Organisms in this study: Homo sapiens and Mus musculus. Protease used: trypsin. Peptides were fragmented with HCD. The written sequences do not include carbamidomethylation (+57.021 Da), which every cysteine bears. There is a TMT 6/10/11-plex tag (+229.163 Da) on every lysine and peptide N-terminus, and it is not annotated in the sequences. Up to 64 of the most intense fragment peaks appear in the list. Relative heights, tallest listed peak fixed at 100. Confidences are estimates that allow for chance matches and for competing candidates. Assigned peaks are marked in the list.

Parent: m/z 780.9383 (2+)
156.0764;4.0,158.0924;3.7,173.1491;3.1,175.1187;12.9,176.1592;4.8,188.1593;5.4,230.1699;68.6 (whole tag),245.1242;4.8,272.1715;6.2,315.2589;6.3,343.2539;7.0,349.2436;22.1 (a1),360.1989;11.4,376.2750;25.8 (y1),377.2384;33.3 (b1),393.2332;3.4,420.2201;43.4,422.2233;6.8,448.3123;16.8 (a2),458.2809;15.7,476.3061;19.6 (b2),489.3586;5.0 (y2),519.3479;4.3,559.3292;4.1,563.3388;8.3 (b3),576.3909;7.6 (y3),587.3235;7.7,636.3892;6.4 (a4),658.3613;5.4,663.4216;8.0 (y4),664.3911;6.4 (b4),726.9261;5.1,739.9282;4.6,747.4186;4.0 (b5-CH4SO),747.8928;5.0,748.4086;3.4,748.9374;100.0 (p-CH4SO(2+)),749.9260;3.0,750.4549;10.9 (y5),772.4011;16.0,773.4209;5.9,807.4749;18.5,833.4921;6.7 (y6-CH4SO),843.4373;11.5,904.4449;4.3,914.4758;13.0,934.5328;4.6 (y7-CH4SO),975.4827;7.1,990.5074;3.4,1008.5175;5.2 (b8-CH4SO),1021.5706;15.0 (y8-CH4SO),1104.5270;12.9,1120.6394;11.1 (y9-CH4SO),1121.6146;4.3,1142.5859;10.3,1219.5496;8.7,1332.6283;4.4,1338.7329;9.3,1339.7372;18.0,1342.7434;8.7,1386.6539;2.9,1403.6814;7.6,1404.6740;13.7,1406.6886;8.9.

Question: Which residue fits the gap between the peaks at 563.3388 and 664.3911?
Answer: The spacing of 101.0523 matches threonine (T), whose residue mass is 101.0477.

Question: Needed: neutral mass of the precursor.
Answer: Mass (neutral) 1559.862 Da, computed as (m/z − 1.00728) × 2.

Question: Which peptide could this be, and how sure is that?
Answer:
1. FVSTM(ox)SSSIK	0.99

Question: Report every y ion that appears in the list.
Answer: y1, y2, y3, y4 and y5.

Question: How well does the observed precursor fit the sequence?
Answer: Calculated m/z 780.9390 implies an error of -0.9 ppm.

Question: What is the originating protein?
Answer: Core histone macro-H2A.1 (MACROH2A1, O75367, Homo sapiens), residues 335 to 344; number of other genes with the same peptide: 1.